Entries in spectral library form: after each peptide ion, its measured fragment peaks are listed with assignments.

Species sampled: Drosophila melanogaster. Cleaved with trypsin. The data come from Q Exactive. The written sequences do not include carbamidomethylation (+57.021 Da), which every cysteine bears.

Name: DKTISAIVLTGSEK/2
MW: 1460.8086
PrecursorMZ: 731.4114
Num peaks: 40
129.1022 778 y1-H2O
136.0758 166
147.1126 194 y1
157.0971 169
160.0431 126
175.1189 177
176.0194 144
178.0534 485
189.0867 158 SE-CO internal
199.1803 143
209.0911 66
210.0252 999
212.0215 81
217.0817 178 SE internal
226.1184 329 b2-H2O
227.1761 84
228.1345 175
244.1283 379 b2
345.1761 229 b3
458.2575 84 b4
489.2898 147
519.9902 179
521.2574 76 y5
634.3397 268 y6
667.3365 153
722.3834 80
733.4155 249 y7
773.4100 193
846.4865 199 y8
874.4579 205
917.5334 238 y9
958.3051 68
1004.5596 725 y10
1005.5508 172
1028.3459 67
1034.5470 76
1117.6442 361 y11
1118.6326 143
1200.6918 105 y12-H2O
1218.7025 477 y12
ID confidence: 99%

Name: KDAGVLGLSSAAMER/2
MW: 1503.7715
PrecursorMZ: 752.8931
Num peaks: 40
129.1021 288
136.0756 24
175.1186 131 y1
178.0532 28
183.1491 27
209.0920 32
210.0249 105
226.1181 99 b2-H2O
227.1022 36 b2-NH3
228.1335 39 AGV internal
244.0927 57 DAG internal
244.1289 178 b2
297.1556 29 b3-H2O
301.1515 29
315.1658 141 b3
343.1612 71 DAGV internal
357.2133 31
372.1871 57 b4
426.2346 26
443.2605 135 a5
453.2450 39 b5-H2O
471.2561 245 b5
506.2385 39 y4
556.3447 106 a6
566.3318 30 b6-H2O
577.2776 38 y5
584.3401 204 b6
641.3630 48 b7
664.3082 106 y6
726.4510 32
743.8886 82 p-H2O 2+
744.3807 78 p-NH3 2+
864.4254 164 y8
921.4441 929 y9
1034.5276 999 y10
1133.5980 124 y11
1190.6179 220 y12
1261.6560 263 y13
1376.6851 273 y14
1386.6586 30
ID confidence: 99%